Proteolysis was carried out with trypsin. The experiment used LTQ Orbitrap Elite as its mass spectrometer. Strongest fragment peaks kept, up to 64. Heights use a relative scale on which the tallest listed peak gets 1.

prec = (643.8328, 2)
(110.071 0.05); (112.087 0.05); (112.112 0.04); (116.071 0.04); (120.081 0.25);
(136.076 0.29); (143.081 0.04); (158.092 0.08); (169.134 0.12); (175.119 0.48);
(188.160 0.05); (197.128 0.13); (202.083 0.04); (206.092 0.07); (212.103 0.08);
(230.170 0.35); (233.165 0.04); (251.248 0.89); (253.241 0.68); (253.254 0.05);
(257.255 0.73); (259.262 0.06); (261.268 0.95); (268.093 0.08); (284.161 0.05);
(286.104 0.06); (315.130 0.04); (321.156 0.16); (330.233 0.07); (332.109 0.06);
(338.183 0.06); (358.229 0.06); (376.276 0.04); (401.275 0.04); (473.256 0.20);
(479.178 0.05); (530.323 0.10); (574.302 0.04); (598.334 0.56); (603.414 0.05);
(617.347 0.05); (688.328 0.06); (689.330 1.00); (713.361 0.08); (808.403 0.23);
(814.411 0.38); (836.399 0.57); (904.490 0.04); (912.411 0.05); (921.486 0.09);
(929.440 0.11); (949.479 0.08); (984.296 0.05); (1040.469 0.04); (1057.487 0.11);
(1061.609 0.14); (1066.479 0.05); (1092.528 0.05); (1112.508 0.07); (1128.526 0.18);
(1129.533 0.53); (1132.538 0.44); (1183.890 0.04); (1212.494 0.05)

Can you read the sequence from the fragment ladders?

Since the precursor at m/z 643.8328 has charge 2+, its neutral mass is 1285.651 Da.

y series | from C-terminus | start H2O + H+ (19.018):
y1 175.119: +156.101 = R
y2 338.183: +163.064 = Y
y4 598.334: +260.151 = a gap that fits F + L/I (order open)
y5 713.361: +115.027 = D
y6 814.411: +101.050 = T
y7 929.440: +115.029 = D
Subtract the last y ion from the whole peptide (MH+): 357.22 = Q with the terminal +229.16

For the b series, read from the N-terminus and start from a proton (1.007):
b1 358.229: +357.222 = Q with the terminal +229.16
b2 473.256: +115.027 = D
b3 574.302: +101.046 = T
b4 689.330: +115.028 = D
b5 836.399: +147.069 = F
b6 949.479: +113.080 = L/I
MH+ less water exceeds the last b ion by 319.17, corresponding to a gap that fits R + Y (order open)

The sequence assigned to this spectrum is [TMT6plex]-QDTDFIYR, and its computed mass is 1285.651 Da. The steps do not tell L from I, so the letters chosen there are not shown by the ladders.

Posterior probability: 99%
Annotation:
| m/z | ion |
|---|---|
| 112.087 | imm. R-NH3 |
| 120.081 | imm. F |
| 136.076 | imm. Y |
| 158.092 | y1-NH3 |
| 175.119 | y1 |
| 230.170 | whole tag |
| 321.156 | y2-NH3 |
| 330.233 | a1 |
| 332.109 | DTD internal |
| 338.183 | y2 |
| 358.229 | b1 |
| 473.256 | b2 |
| 479.178 | DTDF internal |
| 574.302 | b3 |
| 598.334 | y4 |
| 689.330 | b4 |
| 713.361 | y5 |
| 808.403 | a5 |
| 814.411 | y6 |
| 836.399 | b5 |
| 912.411 | y7-NH3 |
| 921.486 | a6 |
| 929.440 | y7 |
| 949.479 | b6 |